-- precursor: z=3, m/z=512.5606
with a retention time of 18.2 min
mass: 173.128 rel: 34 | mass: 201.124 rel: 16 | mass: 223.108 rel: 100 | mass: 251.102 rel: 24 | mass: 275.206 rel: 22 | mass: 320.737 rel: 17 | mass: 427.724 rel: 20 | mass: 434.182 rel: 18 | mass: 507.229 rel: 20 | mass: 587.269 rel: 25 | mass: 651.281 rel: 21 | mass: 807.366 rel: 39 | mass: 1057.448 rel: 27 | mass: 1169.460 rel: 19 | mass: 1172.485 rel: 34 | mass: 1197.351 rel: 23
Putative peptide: ISYDSYC[Carbamidomethyl]EQDKK
Match probability: 90%
PTMs: carbamidomethylation on C7
Theoretical neutral mass: 1534.6610 Da
Precursor error: -0.7 ppm
Share of listed intensity explained: 37%
Bonds covered: 5 of 11
Neutral mass: 1534.660 Da
Ion assignments:
mass: 173.128 rel: 34 annotation: a2 | mass: 201.124 rel: 16 annotation: b2 | mass: 223.108 rel: 100 annotation: unassigned | mass: 251.102 rel: 24 annotation: unassigned | mass: 275.206 rel: 22 annotation: y2 | mass: 320.737 rel: 17 annotation: unassigned | mass: 427.724 rel: 20 annotation: unassigned | mass: 434.182 rel: 18 annotation: unassigned | mass: 507.229 rel: 20 annotation: unassigned | mass: 587.269 rel: 25 annotation: unassigned | mass: 651.281 rel: 21 annotation: unassigned | mass: 807.366 rel: 39 annotation: y6 | mass: 1057.448 rel: 27 annotation: y8 | mass: 1169.460 rel: 19 annotation: unassigned | mass: 1172.485 rel: 34 annotation: y9 | mass: 1197.351 rel: 23 annotation: unassigned

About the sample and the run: The study asks how the CCCH zinc finger protein MD3 controls male gametocyte development in Plasmodium falciparum. Proximity labelling (BioID) of MD3 in gametocytes, followed by mass spectrometry of the biotinylated proteins, was used to map its interaction network. Recorded for this sample: organism: Plasmodium falciparum. Proteins were digested with trypsin. The fragmentation method was HCD.